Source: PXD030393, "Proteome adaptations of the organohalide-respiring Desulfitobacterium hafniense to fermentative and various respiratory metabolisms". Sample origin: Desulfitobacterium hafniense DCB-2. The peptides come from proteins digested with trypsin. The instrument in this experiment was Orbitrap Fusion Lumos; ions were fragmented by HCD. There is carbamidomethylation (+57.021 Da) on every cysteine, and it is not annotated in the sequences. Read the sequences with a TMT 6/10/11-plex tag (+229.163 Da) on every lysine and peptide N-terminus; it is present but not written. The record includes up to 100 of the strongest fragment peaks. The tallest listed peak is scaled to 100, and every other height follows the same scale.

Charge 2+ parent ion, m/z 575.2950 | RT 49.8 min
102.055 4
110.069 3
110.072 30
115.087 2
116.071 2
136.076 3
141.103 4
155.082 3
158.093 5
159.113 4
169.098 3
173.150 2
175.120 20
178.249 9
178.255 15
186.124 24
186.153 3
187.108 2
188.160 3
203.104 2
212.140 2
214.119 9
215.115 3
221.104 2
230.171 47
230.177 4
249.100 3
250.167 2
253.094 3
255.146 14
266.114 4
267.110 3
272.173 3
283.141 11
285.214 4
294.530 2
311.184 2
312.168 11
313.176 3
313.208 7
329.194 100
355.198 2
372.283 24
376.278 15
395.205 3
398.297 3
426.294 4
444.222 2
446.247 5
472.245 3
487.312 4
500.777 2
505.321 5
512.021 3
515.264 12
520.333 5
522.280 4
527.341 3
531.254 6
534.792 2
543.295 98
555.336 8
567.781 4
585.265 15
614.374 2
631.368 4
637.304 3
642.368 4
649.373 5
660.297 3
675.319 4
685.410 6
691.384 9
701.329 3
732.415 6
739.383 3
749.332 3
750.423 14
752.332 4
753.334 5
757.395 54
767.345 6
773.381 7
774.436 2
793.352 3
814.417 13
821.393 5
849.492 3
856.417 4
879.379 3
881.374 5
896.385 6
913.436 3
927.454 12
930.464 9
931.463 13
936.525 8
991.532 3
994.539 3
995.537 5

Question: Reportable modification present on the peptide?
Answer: Yes. Modification list: oxidation on M1.

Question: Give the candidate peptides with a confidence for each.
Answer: M(+15.99)IESDGPR [99%]

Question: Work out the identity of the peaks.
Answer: 175.120 -> y1+ +R | 272.173 -> y2+ +P | 329.194 -> y3+ +G | 444.222 -> y4+ +D | 531.254 -> y5+ +S | 660.297 -> y6+ +E | 773.381 -> y7+ +I | 821.393 -> b5+ | 158.093 -> y1-NH3+ | 255.146 -> y2-NH3+ | 311.184 -> y3-H2O+ | 312.168 -> y3-NH3+ | 426.294 -> b2-CH4SO+ | 555.336 -> b3-CH4SO+ | 642.368 -> b4-CH4SO+ | 757.395 -> b5-CH4SO+ | 814.417 -> b6-CH4SO+ | 543.295 -> precursor-CH4SO++ | 102.055 -> immonium E | 230.171 -> whole tag